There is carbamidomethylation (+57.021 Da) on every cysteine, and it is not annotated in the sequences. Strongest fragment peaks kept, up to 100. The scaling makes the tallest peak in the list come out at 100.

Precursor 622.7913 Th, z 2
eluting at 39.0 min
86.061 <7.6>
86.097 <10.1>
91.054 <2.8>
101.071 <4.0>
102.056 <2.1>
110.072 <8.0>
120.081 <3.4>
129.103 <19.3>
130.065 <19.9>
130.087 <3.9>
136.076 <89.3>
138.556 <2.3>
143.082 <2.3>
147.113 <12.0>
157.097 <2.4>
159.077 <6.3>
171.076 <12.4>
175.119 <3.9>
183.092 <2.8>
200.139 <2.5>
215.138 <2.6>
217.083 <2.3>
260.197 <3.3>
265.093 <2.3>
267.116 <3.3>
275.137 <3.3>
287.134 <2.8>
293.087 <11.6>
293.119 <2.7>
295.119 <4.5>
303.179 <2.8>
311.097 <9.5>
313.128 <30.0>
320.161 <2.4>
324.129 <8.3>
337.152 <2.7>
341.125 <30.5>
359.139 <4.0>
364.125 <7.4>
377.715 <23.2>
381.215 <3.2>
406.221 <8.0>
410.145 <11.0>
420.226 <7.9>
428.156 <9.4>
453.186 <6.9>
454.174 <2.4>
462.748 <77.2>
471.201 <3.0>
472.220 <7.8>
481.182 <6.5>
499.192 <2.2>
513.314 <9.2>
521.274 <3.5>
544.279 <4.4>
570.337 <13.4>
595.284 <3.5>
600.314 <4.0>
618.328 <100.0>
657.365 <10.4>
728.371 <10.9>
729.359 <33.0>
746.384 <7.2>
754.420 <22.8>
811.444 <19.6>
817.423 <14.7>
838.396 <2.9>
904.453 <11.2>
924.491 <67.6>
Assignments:
* 147.113 = y1+
* 260.197 = y2+
* 420.226 = y3+
* 521.274 = y4+
* 618.328 = y5+
* 746.384 = y6+
* 817.423 = y7+
* 904.453 = y8+
* 341.125 = b3+
* 428.156 = b4+
* 499.192 = b5+
* 129.103 = y1-H2O+
* 130.087 = y1-NH3+
* 600.314 = y5-H2O+
* 728.371 = y6-H2O+
* 729.359 = y6-NH3+
* 410.145 = b4-H2O+
* 481.182 = b5-H2O+
* 313.128 = a3+
* 471.201 = a5+
* 287.134 = internal SAQ
* 359.139 = internal PTC
* 472.220 = internal PTCI
* 86.097 = immonium L/I
* 101.071 = immonium Q
ID: D[-18.0106]GWSAQPTCIK
How sure: probable, 85%
Mass error: +2.0 ppm; Matched intensity: 41%; Cleavages seen: 8 of 10; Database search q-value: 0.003; Protein match: Complement factor H (CFH, P08603); Neutral mass: 1243.568 Da; Residues whose order the peaks leave open: D1-W3

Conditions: The sample material stems from Homo sapiens. Sample details: material: depleted plasma; time: baseline; treatment: none (pre-treatment); clinical group: axial spondyloarthritis, responder. Proteolysis: trypsin. Spectra from Q Exactive HF.